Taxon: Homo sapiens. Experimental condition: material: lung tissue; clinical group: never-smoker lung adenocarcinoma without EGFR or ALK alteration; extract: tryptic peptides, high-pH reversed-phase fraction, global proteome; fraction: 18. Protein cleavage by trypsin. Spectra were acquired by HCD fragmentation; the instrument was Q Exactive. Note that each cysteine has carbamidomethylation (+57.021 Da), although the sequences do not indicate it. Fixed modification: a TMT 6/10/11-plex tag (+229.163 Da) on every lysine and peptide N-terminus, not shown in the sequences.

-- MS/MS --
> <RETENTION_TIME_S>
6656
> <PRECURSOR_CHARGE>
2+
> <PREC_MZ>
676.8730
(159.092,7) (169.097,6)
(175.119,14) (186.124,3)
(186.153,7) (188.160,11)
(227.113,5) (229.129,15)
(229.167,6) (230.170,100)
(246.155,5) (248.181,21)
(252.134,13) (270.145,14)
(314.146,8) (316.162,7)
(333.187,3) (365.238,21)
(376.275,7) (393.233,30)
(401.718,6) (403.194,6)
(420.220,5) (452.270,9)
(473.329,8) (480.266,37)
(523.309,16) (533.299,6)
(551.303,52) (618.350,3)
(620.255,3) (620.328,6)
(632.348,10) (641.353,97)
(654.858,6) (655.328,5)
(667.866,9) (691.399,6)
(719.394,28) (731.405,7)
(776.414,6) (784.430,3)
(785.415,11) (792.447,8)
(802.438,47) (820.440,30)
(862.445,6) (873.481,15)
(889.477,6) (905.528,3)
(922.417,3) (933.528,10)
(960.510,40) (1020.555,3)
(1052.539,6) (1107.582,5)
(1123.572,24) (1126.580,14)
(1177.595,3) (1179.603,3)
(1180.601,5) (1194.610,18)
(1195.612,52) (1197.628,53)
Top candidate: YSAPATLSSRA
Confidence: 99%
Could also be: none close
Modified residues: only the fixed ones
Share of listed intensity explained: 57%
Bond coverage: 9 of 10
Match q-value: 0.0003
Protein match: PDZ and LIM domain protein 2 (PDLIM2, Q96JY6)
Precursor neutral mass: 1351.731 Da
Order taken from the database: P4-A5
Ions assigned: 246.155 [y2], 333.187 [y3], 420.220 [y4], 533.299 [y5], 802.438 [y8], 873.481 [y9], 960.510 [y10], 393.233 [b1], 480.266 [b2], 551.303 [b3], 719.394 [b5], 820.440 [b6], 933.528 [b7], 1020.555 [b8], 1107.582 [b9], 632.348 [b10^2+], 229.129 [y2-NH3], 316.162 [y3-NH3], 403.194 [y4-NH3], 784.430 [y8-H2O], 785.415 [y8-NH3], 365.238 [a1], 452.270 [a2], 523.309 [a3], 691.399 [a5], 792.447 [a6], 905.528 [a7], 667.866 [precursor-H2O^2+], 169.097 [AP internal], 252.134 [PAT-H2O internal], 270.145 [PAT internal], 230.170 [intact tag]